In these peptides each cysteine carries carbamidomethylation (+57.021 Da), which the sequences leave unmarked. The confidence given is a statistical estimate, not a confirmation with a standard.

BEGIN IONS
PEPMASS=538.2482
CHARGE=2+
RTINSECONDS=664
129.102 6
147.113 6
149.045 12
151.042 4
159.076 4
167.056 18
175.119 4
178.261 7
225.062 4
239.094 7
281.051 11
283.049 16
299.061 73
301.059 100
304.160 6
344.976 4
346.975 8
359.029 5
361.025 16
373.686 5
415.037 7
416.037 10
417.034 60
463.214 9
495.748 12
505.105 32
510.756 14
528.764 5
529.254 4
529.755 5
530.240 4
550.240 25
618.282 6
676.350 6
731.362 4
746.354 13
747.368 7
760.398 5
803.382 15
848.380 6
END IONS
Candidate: TGNGPVSACGR (0.90)
Modified residues: only the fixed ones; Error: -5.4 ppm; Explained intensity: 12%; Protein match: Double-stranded RNA-binding protein Staufen homolog 1 (Stau1, Q9Z108); Position in protein: 476-486; Organism: Mus musculus; Residues whose order the peaks leave open: T1-G2, P5-V6, S7-G10
Peak identities:
550.240 → y5
803.382 → y8
746.354 → y7
373.686 → y7(2+)
175.119 → y1
159.076 → b2

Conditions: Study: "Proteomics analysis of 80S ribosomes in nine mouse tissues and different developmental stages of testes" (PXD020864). In terms of species, the sample is from Mus musculus. Digestion was done with trypsin. Note that the data were acquired on Orbitrap Fusion Lumos with HCD fragmentation.